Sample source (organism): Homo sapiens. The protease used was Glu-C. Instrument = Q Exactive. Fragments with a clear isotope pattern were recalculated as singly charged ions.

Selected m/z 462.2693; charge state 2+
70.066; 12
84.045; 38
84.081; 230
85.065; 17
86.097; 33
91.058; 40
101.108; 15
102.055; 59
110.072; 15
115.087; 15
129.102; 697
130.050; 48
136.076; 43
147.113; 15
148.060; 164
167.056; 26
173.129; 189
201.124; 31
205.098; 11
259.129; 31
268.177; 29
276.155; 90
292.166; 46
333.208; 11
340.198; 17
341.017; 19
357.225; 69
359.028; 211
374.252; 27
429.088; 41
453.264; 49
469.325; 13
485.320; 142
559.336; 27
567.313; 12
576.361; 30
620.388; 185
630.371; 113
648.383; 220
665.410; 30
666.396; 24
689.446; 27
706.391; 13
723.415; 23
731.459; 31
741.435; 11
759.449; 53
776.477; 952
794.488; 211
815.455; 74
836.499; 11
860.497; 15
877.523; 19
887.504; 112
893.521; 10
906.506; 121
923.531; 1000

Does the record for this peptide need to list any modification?
No, none to report.

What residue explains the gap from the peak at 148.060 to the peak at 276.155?
The step is 128.095; lysine (K) has residue mass 128.095 and matches it.

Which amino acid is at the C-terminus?
Glutamate, written E.

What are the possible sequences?
SLRKYKE
Confidence: firm

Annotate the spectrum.
84.045 (imm. E-H2O), 84.081 (imm. K-NH3), 86.097 (imm. L/I), 101.108 (imm. K), 102.055 (imm. E), 130.050 (y1-H2O), 136.076 (imm. Y), 148.060 (y1), 173.129 (a2), 201.124 (b2), 259.129 (y2-NH3), 276.155 (y2), 340.198 (b3-NH3), 357.225 (b3), 453.264 (prec-H2O^2), 485.320 (b4), 567.313 (y4), 576.361 (internal RKYK), 620.388 (a5), 630.371 (b5-H2O), 648.383 (b5), 706.391 (y5-NH3), 723.415 (y5), 759.449 (b6-NH3), 776.477 (b6), 836.499 (y6), 923.531 (prec)

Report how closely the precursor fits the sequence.
Expected m/z 462.2691; deviation +0.5 ppm.

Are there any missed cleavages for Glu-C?
None present.